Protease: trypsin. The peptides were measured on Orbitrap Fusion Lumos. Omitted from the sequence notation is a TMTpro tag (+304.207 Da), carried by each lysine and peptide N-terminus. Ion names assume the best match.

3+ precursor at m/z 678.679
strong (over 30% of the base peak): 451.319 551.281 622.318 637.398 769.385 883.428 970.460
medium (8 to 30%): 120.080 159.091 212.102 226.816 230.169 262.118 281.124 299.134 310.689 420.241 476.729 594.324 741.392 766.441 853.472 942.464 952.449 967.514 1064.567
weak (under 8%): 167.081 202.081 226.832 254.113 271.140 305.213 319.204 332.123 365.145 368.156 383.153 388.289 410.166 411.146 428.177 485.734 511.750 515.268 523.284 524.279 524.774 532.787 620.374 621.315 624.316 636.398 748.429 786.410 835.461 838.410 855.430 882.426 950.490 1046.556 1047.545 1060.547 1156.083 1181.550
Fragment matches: y1+ = 451.319; y2+ = 637.398; y2++ = 319.204; y3+ = 766.441; y4+ = 853.472; y5+ = 967.514; y6+ = 1064.567; y6++ = 532.787; b1+ = 420.241; b2+ = 551.281; b3+ = 622.318; b4+ = 769.385; b5+ = 883.428; b6+ = 970.460; b8+ = 1181.550; y2-NH3+ = 620.374; y2-NH3++ = 310.689; y3-H2O+ = 748.429; y4-H2O+ = 835.461; y5-NH3+ = 950.490; y6-H2O+ = 1046.556; y6-NH3+ = 1047.545; y6-NH3++ = 524.279; y8-H2O++ = 624.316; b6-H2O+ = 952.449; a2+ = 523.284; a3+ = 594.324; a4+ = 741.392; a5+ = 855.430; a6+ = 942.464; int. NS = 202.081; int. PN = 212.102; int. FN = 262.118; int. NSP-H2O = 281.124; int. NSP = 299.134; int. PNSE = 428.177; imm. F = 120.080; imm. W = 159.091; whole tag = 305.213
Matches:
1. DMAFNSPNSEWK, probability 99%
Modifications: only the fixed ones
Intensity explained: 88%
Backbone bonds with an ion: 11 of 11
Neutral mass: 2033.015 Da